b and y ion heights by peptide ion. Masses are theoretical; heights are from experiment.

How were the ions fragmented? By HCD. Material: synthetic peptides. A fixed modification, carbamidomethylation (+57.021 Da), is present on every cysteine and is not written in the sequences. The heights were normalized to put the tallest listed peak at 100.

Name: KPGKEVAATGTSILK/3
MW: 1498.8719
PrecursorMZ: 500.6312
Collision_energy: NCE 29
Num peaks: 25
147.113 34 y1+
226.155 15 b2+
260.197 20 y2+
283.176 17 b3+
320.195 17 b6++
355.713 23 b7++
360.219 17 y7++
391.232 21 b8++
441.756 4 b9++
460.313 11 y4+
561.361 19 y5+
564.306 12 b12++
609.359 5 y12++
618.382 99 y6+
637.869 10 y13++
639.382 19 b6+
677.390 37 b14++
686.396 100 y14++
710.420 21 b7+
719.430 97 y7+
781.457 13 b8+
790.467 67 y8+
861.504 34 y9+
960.572 9 y10+
1089.615 9 y11+

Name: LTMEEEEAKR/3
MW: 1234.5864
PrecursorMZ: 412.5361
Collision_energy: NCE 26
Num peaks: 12
175.119 5 y1+
215.139 21 b2+
303.214 2 y2+
374.251 6 y3+
381.193 9 y6++
445.714 19 y7++
503.294 9 y4+
511.235 100 y8++
561.758 77 y9++
632.336 12 y5+
761.379 29 y6+
890.421 32 y7+

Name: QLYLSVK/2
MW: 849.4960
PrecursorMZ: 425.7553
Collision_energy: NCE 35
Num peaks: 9
147.113 95 y1+
242.150 5 b2+
246.181 37 y2+
305.184 5 y5++
333.213 100 y3+
405.213 3 b3+
446.297 52 y4+
609.361 42 y5+
722.445 4 y6+

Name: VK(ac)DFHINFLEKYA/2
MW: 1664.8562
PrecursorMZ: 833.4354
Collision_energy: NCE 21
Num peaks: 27
253.118 6 y2+
270.181 4 b2+
381.213 11 y3+
385.208 4 b3+
510.256 6 y4+
522.269 1 b8++
532.277 1 b4+
578.811 4 b9++
623.340 1 y5+
641.335 3 y10++
643.332 10 b10++
669.336 5 b5+
707.380 31 b11++
770.408 2 y6+
782.420 7 b6+
783.901 4 y12++
788.912 100 b12++
884.451 5 y7+
896.462 4 b7+
997.535 5 y8+
1043.531 8 b8+
1134.594 2 y9+
1156.615 15 b9+
1281.663 5 y10+
1285.658 39 b10+
1396.690 8 y11+
1413.753 6 b11+

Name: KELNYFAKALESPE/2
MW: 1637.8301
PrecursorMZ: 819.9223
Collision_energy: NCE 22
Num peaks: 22
148.060 7 y1+
245.113 100 y2+
332.145 38 y3+
371.229 5 b3+
461.188 6 y4+
645.309 5 y6+
648.335 9 b5+
654.353 12 b11++
697.869 34 b12++
746.396 18 b13++
773.404 10 y7+
795.404 8 b6+
844.441 12 y8+
866.441 8 b7+
991.509 9 y9+
994.536 10 b8+
1065.573 8 b9+
1154.573 6 y10+
1178.657 11 b10+
1307.699 22 b11+
1381.700 8 y12+
1394.731 35 b12+

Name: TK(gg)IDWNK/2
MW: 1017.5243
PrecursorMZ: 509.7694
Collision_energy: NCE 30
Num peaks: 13
147.113 18 y1+
261.156 18 y2+
344.193 30 b2+
379.695 1 b5++
447.235 27 y3+
457.277 15 b3+
459.246 17 y6++
562.262 33 y4+
572.304 12 b4+
675.346 100 y5+
758.383 9 b5+
872.426 4 b6+
917.484 7 y6+

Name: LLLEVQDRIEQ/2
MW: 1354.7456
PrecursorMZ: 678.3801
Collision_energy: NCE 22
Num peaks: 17
147.076 50 y1+
227.175 100 b2+
276.119 31 y2+
340.259 22 b3+
469.302 28 b4+
545.304 12 y4+
565.296 72 y9++
568.370 22 b5+
605.346 28 b10++
660.331 88 y5+
788.390 78 y6+
887.458 72 y7+
967.557 16 b8+
1016.501 72 y8+
1080.641 50 b9+
1129.585 78 y9+
1209.684 44 b10+

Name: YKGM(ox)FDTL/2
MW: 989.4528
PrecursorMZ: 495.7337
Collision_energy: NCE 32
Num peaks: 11
132.102 100 y1+
233.150 62 y2+
292.166 28 b2+
349.187 5 b3+
379.663 11 b6++
430.186 15 b7++
496.222 19 b4+
643.291 23 b5+
758.318 46 b6+
827.397 8 y7+
859.365 22 b7+

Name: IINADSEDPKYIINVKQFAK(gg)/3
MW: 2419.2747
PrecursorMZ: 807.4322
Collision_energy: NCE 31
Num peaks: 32
227.175 40 b2+
261.156 32 y1+
332.193 23 y2+
341.218 21 b3+
412.255 6 b4+
479.261 16 y3+
527.282 5 b5+
607.320 8 y4+
614.314 2 b6+
623.801 2 b11++
669.382 2 y10++
733.430 3 y11++
735.415 24 y5+
781.956 71 y12++
834.483 9 y6+
839.470 5 y13++
858.384 8 b8+
903.991 4 y14++
947.507 27 y15++
948.526 30 y7+
971.518 2 b17++
1005.021 27 y16++
1040.539 39 y17++
1061.610 18 y8+
1080.570 3 b19++
1097.561 100 y18++
1154.103 10 y19++
1174.694 10 y9+
1246.595 8 b11+
1337.758 7 y10+
1359.679 2 b12+
1562.905 12 y12+

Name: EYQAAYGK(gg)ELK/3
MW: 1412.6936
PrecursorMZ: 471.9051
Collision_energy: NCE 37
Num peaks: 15
147.113 34 y1+
260.197 30 y2+
293.113 3 b2+
316.192 9 y4++
389.239 17 y3+
421.172 11 b3+
426.235 9 y6++
461.753 2 y7++
492.209 5 b4+
497.272 3 y8++
631.377 50 y4+
688.399 100 y5+
851.462 37 y6+
922.499 15 y7+
993.536 4 y8+

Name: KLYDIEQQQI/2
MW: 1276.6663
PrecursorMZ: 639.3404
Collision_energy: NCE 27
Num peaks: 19
132.102 17 y1+
242.186 14 b2+
260.160 38 y2+
381.705 12 b6++
388.219 15 y3+
405.250 33 b3+
445.735 24 b7++
509.764 29 b8++
516.278 9 y4+
520.277 36 b4+
573.793 24 b9++
633.361 100 b5+
645.320 6 y5+
758.404 1 y6+
762.403 84 b6+
873.431 11 y7+
890.462 70 b7+
1018.520 69 b8+
1146.579 22 b9+

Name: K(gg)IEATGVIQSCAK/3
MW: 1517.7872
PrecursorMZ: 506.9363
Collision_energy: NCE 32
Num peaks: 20
147.113 9 y1+
218.150 12 y2+
297.139 3 y5++
329.182 4 b5++
353.681 15 y6++
356.229 6 b2+
378.181 20 y3+
465.213 81 y4+
485.272 9 b3+
556.309 9 b4+
571.314 1 b10++
593.271 100 y5+
657.357 8 b5+
706.355 90 y6+
714.378 85 b6+
805.424 4 y7+
813.446 66 b7+
862.445 7 y8+
926.531 6 b8+
963.493 2 y9+

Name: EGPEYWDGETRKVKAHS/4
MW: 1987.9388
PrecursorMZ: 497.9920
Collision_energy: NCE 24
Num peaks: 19
106.050 4 y1+
187.071 1 b2+
284.124 1 b3+
309.523 1 y8+++
371.544 11 y10+++
409.886 16 y11+++
413.167 1 b4+
463.780 4 y8++
471.913 100 y12+++
526.267 87 y13+++
528.301 1 y9++
556.812 20 y10++
569.281 12 y14+++
576.230 3 b5+
601.632 18 y15+++
614.326 31 y11++
620.639 5 y16+++
707.365 6 y12++
788.897 1 y13++

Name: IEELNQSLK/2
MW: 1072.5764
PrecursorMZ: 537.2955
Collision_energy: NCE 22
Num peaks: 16
147.113 9 y1+
243.134 78 b2+
260.197 5 y2+
347.229 7 y3+
372.177 18 b3+
416.232 4 y7++
475.287 7 y4+
480.753 7 y8++
485.261 6 b4+
589.330 21 y5+
599.304 3 b5+
702.414 23 y6+
727.362 2 b6+
831.457 100 y7+
927.478 2 b8+
960.500 26 y8+